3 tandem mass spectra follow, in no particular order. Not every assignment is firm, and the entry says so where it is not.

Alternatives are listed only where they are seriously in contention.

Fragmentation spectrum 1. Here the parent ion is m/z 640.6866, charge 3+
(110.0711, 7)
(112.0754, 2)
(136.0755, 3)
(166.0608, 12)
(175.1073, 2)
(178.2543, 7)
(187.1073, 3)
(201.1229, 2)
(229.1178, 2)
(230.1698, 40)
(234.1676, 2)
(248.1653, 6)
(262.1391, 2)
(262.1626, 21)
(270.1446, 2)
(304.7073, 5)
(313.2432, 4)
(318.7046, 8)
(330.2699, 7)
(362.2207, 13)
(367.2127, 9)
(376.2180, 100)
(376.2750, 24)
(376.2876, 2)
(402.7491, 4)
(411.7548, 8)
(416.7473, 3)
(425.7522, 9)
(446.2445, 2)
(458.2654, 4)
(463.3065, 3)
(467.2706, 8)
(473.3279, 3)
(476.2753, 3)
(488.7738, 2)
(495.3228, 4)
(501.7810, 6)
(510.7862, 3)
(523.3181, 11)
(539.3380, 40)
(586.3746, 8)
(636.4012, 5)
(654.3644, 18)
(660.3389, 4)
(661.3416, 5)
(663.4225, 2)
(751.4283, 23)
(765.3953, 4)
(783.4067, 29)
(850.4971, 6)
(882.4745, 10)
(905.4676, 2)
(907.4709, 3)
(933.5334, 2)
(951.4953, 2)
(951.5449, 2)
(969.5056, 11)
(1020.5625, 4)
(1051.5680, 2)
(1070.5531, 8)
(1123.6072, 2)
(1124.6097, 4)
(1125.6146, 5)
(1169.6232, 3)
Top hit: [+229.1629]-M[+15.9949]FRAVEEGLTYK[+229.1629] with an M+2 precursor
Assignment confidence: less likely
Peak assignments: immonium Y at 136.08, b4-18^2+ at 367.21, b4^2+ at 376.22, y1 at 376.29, b5-18^2+ at 416.75, b5^2+ at 425.75, b4 at 751.43, b5 at 850.50, y7-17 at 1051.57

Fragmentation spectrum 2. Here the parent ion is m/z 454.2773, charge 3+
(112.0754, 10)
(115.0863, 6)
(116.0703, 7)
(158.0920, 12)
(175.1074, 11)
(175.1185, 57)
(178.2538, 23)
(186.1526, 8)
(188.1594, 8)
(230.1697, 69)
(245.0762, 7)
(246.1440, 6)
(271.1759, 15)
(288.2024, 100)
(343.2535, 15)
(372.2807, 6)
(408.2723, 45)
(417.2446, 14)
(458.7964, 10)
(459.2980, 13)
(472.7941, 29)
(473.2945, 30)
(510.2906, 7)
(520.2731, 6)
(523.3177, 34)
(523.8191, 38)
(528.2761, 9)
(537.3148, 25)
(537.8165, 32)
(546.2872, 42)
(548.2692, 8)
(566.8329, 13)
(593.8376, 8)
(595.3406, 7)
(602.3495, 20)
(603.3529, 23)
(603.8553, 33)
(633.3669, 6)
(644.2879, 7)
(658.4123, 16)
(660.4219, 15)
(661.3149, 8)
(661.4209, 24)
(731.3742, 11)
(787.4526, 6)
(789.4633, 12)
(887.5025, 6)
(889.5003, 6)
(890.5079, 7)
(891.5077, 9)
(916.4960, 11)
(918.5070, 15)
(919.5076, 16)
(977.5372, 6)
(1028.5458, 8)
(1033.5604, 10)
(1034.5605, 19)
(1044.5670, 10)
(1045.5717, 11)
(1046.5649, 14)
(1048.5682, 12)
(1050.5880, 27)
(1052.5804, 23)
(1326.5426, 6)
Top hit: [+229.1629]-LVM[+15.9949]AAANRLR with an M+1 precursor
Assignment confidence: highly likely
Next best: [+229.1629]-LK[+229.1629]DEEIR, less likely
Mods: a TMT 6/10/11-plex tag on the N-terminus and oxidation on M3; Theoretical neutral mass: 1358.8019 Da
Peak assignments (best match): y1-17 at 158.09, y1 at 175.12, tag ion at 230.17, y2-17 at 271.18, y2 at 288.20, b1 at 343.25

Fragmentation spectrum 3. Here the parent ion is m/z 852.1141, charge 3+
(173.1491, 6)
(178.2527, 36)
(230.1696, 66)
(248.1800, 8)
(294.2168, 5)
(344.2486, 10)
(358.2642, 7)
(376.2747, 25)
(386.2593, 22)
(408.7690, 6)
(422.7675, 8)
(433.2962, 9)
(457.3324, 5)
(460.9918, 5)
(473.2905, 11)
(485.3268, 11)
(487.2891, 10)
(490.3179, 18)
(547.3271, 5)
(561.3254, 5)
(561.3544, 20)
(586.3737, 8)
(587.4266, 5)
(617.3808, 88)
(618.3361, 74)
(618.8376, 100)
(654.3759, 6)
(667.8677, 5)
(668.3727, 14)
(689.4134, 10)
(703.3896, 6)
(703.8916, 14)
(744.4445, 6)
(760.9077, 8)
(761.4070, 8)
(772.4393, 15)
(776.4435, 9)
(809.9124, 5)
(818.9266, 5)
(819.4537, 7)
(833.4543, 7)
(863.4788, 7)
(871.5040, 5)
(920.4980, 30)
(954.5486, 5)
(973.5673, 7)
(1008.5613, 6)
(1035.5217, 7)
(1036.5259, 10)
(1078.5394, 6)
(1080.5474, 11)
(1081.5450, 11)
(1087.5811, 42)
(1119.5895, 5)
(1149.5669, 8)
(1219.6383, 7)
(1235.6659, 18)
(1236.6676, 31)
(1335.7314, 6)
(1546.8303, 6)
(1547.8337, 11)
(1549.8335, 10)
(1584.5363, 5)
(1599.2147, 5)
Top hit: [+229.1629]-K[+229.1629]QEEFDVANN[+0.9840]GSSQANK[+229.1629]
Assignment confidence: highly likely
Next best: [+229.1629]-K[+229.1629]QEEFDVAN[+0.9840]NGSSQANK[+229.1629], less likely
Mods: a TMT 6/10/11-plex tag on the N-terminus, a TMT 6/10/11-plex tag on K1, deamidation on N10 and a TMT 6/10/11-plex tag on K17; Theoretical neutral mass: 2553.3279 Da
Peak assignments (best match): tag ion at 230.17, b1^2+ at 294.22, y1-18 at 358.26, y1 at 376.27, b3^2+ at 422.77, y2-17 at 473.29, b4^2+ at 487.29, y2 at 490.32, y3 at 561.35, b1 at 587.43, b6^2+ at 618.34, b6^2+ iso1 at 618.84, b7^2+ at 667.87, y4 at 689.41, b8^2+ at 703.39, y5 at 776.44, y6 at 863.48, y7 at 920.50, b4 at 973.57, y8 at 1035.52, y9 at 1149.57, b6 at 1235.67

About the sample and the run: Species listed for the study: Homo sapiens and Bos taurus. S-trap cleanup and on-trap trypsin digestion (47 °C, 1 h); TMT isobaric labelling quenched with Tris; high-pH reversed-phase fractionation quenched with formic acid; LC-MS/MS on Orbitrap Fusion Lumos. Conditions of this sample: strain: MM.1S; material: cultured cells; extract: tryptic peptides, high-pH reversed-phase fraction; fraction: 8. Cleavage enzyme: trypsin. Measured on Orbitrap Fusion Lumos (HCD).